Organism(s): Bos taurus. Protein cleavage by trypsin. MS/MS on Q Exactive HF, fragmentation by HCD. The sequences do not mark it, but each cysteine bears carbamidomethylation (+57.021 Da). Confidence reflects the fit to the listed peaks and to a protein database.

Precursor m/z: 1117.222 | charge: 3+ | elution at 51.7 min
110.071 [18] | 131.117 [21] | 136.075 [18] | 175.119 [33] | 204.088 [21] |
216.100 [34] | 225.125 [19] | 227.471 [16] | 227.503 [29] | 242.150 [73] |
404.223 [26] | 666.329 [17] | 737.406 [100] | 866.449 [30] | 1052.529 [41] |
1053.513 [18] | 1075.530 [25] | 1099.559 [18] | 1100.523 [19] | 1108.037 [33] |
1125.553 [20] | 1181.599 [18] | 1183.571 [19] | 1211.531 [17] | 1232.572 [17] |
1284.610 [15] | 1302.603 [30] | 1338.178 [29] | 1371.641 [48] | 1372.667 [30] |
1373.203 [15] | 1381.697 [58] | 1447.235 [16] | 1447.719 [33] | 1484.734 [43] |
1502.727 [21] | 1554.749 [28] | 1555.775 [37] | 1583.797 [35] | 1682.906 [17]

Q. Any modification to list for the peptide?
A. Nope.

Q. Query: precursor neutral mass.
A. A neutral mass of 3348.644 Da follows from (m/z − 1.00728) × 3.

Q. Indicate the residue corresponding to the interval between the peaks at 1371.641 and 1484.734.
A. That is a gap of 113.093, so it matches leucine or isoleucine (L/I) (residue mass 113.084).

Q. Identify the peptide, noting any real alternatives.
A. LQSQMSGQQLVDQSHVVLSTMWEPHVTQR
How sure: near certain

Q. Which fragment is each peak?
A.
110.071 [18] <Imm-H> | 131.117 [21] <?> | 136.075 [18] <?> | 175.119 [33] <y1> | 204.088 [21] <?> |
216.100 [34] <internal-QS> | 225.125 [19] <b2-NH3> | 227.471 [16] <?> | 227.503 [29] <?> | 242.150 [73] <b2> |
404.223 [26] <y3> | 666.329 [17] <?> | 737.406 [100] <y6> | 866.449 [30] <y7> | 1052.529 [41] <y8> |
1053.513 [18] <?> | 1075.530 [25] <y18^2> | 1099.559 [18] <?> | 1100.523 [19] <?> | 1108.037 [33] <?> |
1125.553 [20] <?> | 1181.599 [18] <y20^2> | 1183.571 [19] <y9> | 1211.531 [17] <?> | 1232.572 [17] <?> |
1284.610 [15] <y10> | 1302.603 [30] <?> | 1338.178 [29] <y23^2> | 1371.641 [48] <y11> | 1372.667 [30] <y24-H2O^2> |
1373.203 [15] <?> | 1381.697 [58] <y24^2> | 1447.235 [16] <?> | 1447.719 [33] <?> | 1484.734 [43] <y12> |
1502.727 [21] <y26-NH3^2> | 1554.749 [28] <y27^2> | 1555.775 [37] <?> | 1583.797 [35] <y13> | 1682.906 [17] <?>

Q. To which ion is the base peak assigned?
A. m/z 737.406, ion y6, the last 6 residues (PHVTQR), charge 1+.